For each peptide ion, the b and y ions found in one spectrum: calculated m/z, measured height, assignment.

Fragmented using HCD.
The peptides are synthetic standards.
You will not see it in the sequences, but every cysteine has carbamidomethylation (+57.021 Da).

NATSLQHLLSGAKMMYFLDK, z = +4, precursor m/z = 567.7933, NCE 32
147.113, 0.780 <y(1)>
186.087, 0.898 <b(2)>
262.140, 0.967 <y(2)>
287.135, 0.058 <b(3)>
375.224, 0.431 <y(3)>
522.292, 0.413 <y(4)>
538.269, 0.264 <y(8)++>
551.955, 0.247 <y(14)+++>
573.788, 0.056 <y(9)++>
582.960, 0.063 <b(16)+++>
594.641, 0.076 <y(15)+++>
602.299, 0.218 <y(10)++>
632.335, 0.493 <y(16)+++>
645.815, 0.951 <y(11)++>
661.346, 1.000 <y(17)+++>
685.356, 0.741 <y(5)>
695.029, 0.913 <y(18)+++>
702.357, 0.882 <y(12)++>
708.020, 0.079 <b(19)+++>
718.708, 0.240 <y(19)+++>
758.899, 0.609 <y(13)++>
816.396, 0.801 <y(6)>
827.428, 0.814 <y(14)++>
891.458, 0.346 <y(15)++>
947.437, 0.897 <y(7)>
948.000, 0.196 <y(16)++>
991.516, 0.081 <y(17)++>
1075.531, 0.167 <y(8)>
1203.590, 0.058 <y(10)>
1290.622, 0.080 <y(11)>

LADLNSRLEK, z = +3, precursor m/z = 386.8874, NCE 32
147.113, 0.527 <y(1)>
185.128, 0.238 <b(2)>
276.155, 0.082 <y(2)>
300.155, 0.108 <b(3)>
316.690, 0.021 <y(5)++>
373.711, 0.226 <y(6)++>
389.239, 0.056 <y(3)>
430.253, 0.822 <y(7)++>
487.767, 0.890 <y(8)++>
523.285, 0.998 <y(9)++>
545.341, 0.073 <y(4)>
632.373, 0.459 <y(5)>
746.416, 1.000 <y(6)>
770.416, 0.057 <b(7)>
859.500, 0.262 <y(7)>
974.527, 0.073 <y(8)>

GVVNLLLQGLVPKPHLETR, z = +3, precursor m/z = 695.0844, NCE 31
157.097, 0.275 <b(2)>
175.119, 0.043 <y(1)>
256.166, 0.160 <b(3)>
276.167, 0.202 <y(2)>
370.208, 0.078 <b(4)>
376.706, 0.103 <y(6)++>
405.209, 0.035 <y(3)>
440.754, 0.026 <y(7)++>
483.293, 0.124 <b(5)>
489.280, 0.323 <y(8)++>
518.293, 0.042 <y(4)>
538.814, 0.144 <y(9)++>
595.356, 0.035 <y(10)++>
596.377, 0.060 <b(6)>
623.867, 0.325 <y(11)++>
655.352, 0.020 <y(5)>
687.896, 0.353 <y(12)++>
709.461, 0.025 <b(7)>
744.438, 0.620 <y(13)++>
752.405, 0.407 <y(6)>
800.980, 0.552 <y(14)++>
837.519, 0.011 <b(8)>
857.522, 0.216 <y(15)++>
880.500, 0.038 <y(7)>
894.541, 0.010 <b(9)>
914.544, 0.344 <y(16)++>
964.078, 0.132 <y(17)++>
977.553, 1.000 <y(8)>
1007.625, 0.007 <b(10)>
1076.621, 0.149 <y(9)>
1189.705, 0.031 <y(10)>
1246.727, 0.134 <y(11)>
1374.785, 0.063 <y(12)>
1487.869, 0.025 <y(13)>

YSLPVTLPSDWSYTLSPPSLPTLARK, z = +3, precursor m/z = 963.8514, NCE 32
147.113, 0.045 <y(1)>
251.103, 0.374 <b(2)>
303.214, 0.031 <y(2)>
343.221, 0.040 <y(6)++>
364.187, 0.037 <b(3)>
374.251, 0.041 <y(3)>
461.239, 0.037 <b(4)>
487.335, 0.023 <y(4)>
491.806, 0.108 <y(9)++>
540.332, 0.986 <y(10)++>
560.308, 0.048 <b(5)>
583.848, 0.119 <y(11)++>
588.383, 0.017 <y(5)>
661.356, 0.059 <b(6)>
685.436, 0.407 <y(6)>
772.446, 0.018 <y(14)++>
774.440, 0.047 <b(7)>
798.520, 0.052 <y(7)>
885.552, 0.051 <y(8)>
909.001, 0.044 <y(16)++>
982.604, 0.267 <y(9)>
1058.557, 0.327 <y(19)++>
1079.657, 1.000 <y(10)>
1115.099, 0.037 <y(20)++>
1166.689, 0.483 <y(11)>
1215.157, 0.023 <y(22)++>
1263.684, 0.130 <y(23)++>
1279.773, 0.098 <y(12)>
1380.821, 0.097 <y(13)>
1543.884, 0.042 <y(14)>
1630.916, 0.038 <y(15)>

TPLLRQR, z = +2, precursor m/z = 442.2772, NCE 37
175.119, 1.000 <y(1)>
199.108, 0.195 <b(2)>
303.178, 0.206 <y(2)>
312.192, 0.069 <b(3)>
343.227, 0.059 <y(5)++>
391.753, 0.852 <y(6)++>
572.363, 0.059 <y(4)>
685.447, 0.078 <y(5)>

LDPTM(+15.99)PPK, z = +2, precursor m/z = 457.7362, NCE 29
147.113, 0.029 <y(1)>
229.118, 0.192 <b(2)>
244.166, 0.024 <y(2)>
341.218, 0.288 <y(3)>
343.681, 1.000 <y(6)++>
401.194, 0.016 <y(7)++>
488.254, 0.073 <y(4)>
589.301, 0.141 <y(5)>
686.354, 0.397 <y(6)>

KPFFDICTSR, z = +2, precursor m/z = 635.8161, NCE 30
175.119, 0.027 <y(1)>
226.155, 0.112 <b(2)>
262.151, 0.013 <y(2)>
363.199, 0.015 <y(3)>
373.223, 0.044 <b(3)>
449.708, 0.002 <y(7)++>
520.292, 0.021 <b(4)>
523.229, 0.057 <y(4)>
571.769, 0.253 <y(9)++>
635.319, 0.141 <b(5)>
636.313, 1.000 <y(5)>
748.403, 0.009 <b(6)>
751.340, 0.114 <y(6)>
898.409, 0.222 <y(7)>
908.433, 0.005 <b(7)>
1045.477, 0.236 <y(8)>
1096.513, 0.006 <b(9)>
1142.530, 0.340 <y(9)>

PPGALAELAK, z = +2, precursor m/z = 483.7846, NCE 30
147.113, 0.164 <y(1)>
195.113, 0.027 <b(2)>
218.150, 0.092 <y(2)>
252.134, 0.012 <b(3)>
323.171, 0.027 <b(4)>
331.234, 0.054 <y(3)>
435.258, 1.000 <y(9)++>
436.255, 0.033 <b(5)>
460.277, 0.018 <y(4)>
507.293, 0.026 <b(6)>
531.314, 0.038 <y(5)>
636.335, 0.127 <b(7)>
644.398, 0.029 <y(6)>
715.435, 0.024 <y(7)>
749.419, 0.089 <b(8)>
772.456, 0.132 <y(8)>
820.456, 0.088 <b(9)>
869.509, 0.273 <y(9)>

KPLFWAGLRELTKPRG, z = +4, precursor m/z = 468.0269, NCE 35
165.100, 0.049 <y(3)++>
226.155, 0.114 <b(2)>
229.148, 0.017 <y(4)++>
232.140, 0.014 <y(2)>
279.672, 0.015 <y(5)++>
329.193, 0.581 <y(3)>
336.214, 0.038 <y(6)++>
336.697, 0.019 <b(5)++>
339.239, 0.074 <b(3)>
357.215, 0.013 <b(9)+++>
357.221, 0.013 <y(9)+++>
376.228, 0.027 <y(10)+++>
399.907, 0.079 <y(11)+++>
457.288, 0.116 <y(4)>
461.933, 0.046 <y(12)+++>
478.785, 0.026 <y(8)++>
486.307, 0.196 <b(4)>
510.956, 0.064 <y(13)+++>
514.305, 0.016 <b(13)+++>
535.319, 0.069 <b(9)++>
535.327, 0.069 <y(9)++>
548.651, 0.032 <y(14)+++>
558.336, 0.139 <y(5)>
563.838, 0.886 <y(10)++>
581.002, 0.426 <y(15)+++>
599.357, 1.000 <y(11)++>
656.382, 0.057 <b(11)++>
671.420, 0.175 <y(6)>
692.396, 0.662 <y(12)++>
706.906, 0.038 <b(12)++>
743.424, 0.035 <b(6)>
765.931, 0.994 <y(13)++>
800.462, 0.023 <y(7)>
822.473, 0.379 <y(14)++>

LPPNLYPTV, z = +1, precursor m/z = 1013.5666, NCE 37
211.144, 0.214 <b(2)>
219.134, 0.065 <y(2)>
308.197, 0.020 <b(3)>
316.187, 0.183 <y(3)>
422.240, 1.000 <b(4)>
479.250, 0.053 <y(4)>
535.324, 0.109 <b(5)>
698.387, 0.048 <b(6)>
900.483, 0.077 <y(8)>

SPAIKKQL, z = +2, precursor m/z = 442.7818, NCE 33
132.102, 0.054 <y(1)>
185.092, 0.388 <b(2)>
256.129, 0.356 <b(3)>
258.679, 0.004 <y(4)++>
260.160, 0.074 <y(2)>
315.221, 0.018 <y(5)++>
350.739, 0.111 <y(6)++>
369.213, 0.085 <b(4)>
377.235, 0.106 <b(7)++>
388.255, 0.265 <y(3)>
399.266, 1.000 <y(7)++>
497.308, 0.024 <b(5)>
516.350, 0.316 <y(4)>
625.403, 0.053 <b(6)>
629.434, 0.233 <y(5)>
700.472, 0.331 <y(6)>
753.462, 0.020 <b(7)>
797.524, 0.029 <y(7)>

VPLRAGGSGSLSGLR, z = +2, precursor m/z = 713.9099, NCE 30
175.119, 1.000 <y(1)>
197.128, 0.200 <b(2)>
432.257, 0.102 <y(4)>
466.314, 0.295 <b(4)>
559.307, 0.094 <y(12)++>
664.376, 0.118 <y(14)++>
795.447, 0.071 <b(9)>
833.448, 0.109 <y(9)>
890.469, 0.461 <y(10)>
961.506, 0.551 <y(11)>
995.563, 0.188 <b(11)>
1252.701, 0.237 <b(14)>

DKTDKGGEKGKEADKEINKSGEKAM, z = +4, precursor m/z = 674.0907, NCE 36
150.058, 0.319 <y(1)>
221.095, 0.245 <y(2)>
244.129, 0.374 <b(2)>
345.177, 0.135 <b(3)>
349.190, 0.120 <y(3)>
432.716, 0.171 <y(8)++>
460.204, 0.187 <b(4)>
480.243, 0.215 <b(9)++>
489.258, 0.165 <y(9)++>
529.937, 0.154 <b(15)+++>
535.254, 0.109 <y(5)>
572.801, 0.150 <b(11)++>
572.951, 0.189 <b(16)+++>
588.299, 0.131 <b(5)>
610.646, 0.268 <b(17)+++>
617.827, 0.227 <y(11)++>
622.286, 0.376 <y(6)>
637.323, 0.742 <b(12)++>
645.320, 0.555 <b(6)>
672.841, 0.129 <b(13)++>
691.359, 0.331 <b(19)+++>
702.688, 0.186 <y(20)+++>
710.859, 0.137 <y(13)++>
730.355, 0.361 <b(14)++>
745.386, 0.156 <y(21)+++>
750.381, 0.160 <y(7)>
775.380, 0.293 <y(14)++>
782.391, 0.122 <b(22)+++>
783.729, 0.238 <y(22)+++>
794.402, 0.178 <b(15)++>
817.411, 1.000 <y(23)+++>
825.089, 0.417 <b(23)+++>
848.768, 0.143 <b(24)+++>
864.424, 0.219 <y(8)>
867.938, 0.275 <y(16)++>
915.466, 0.134 <b(17)++>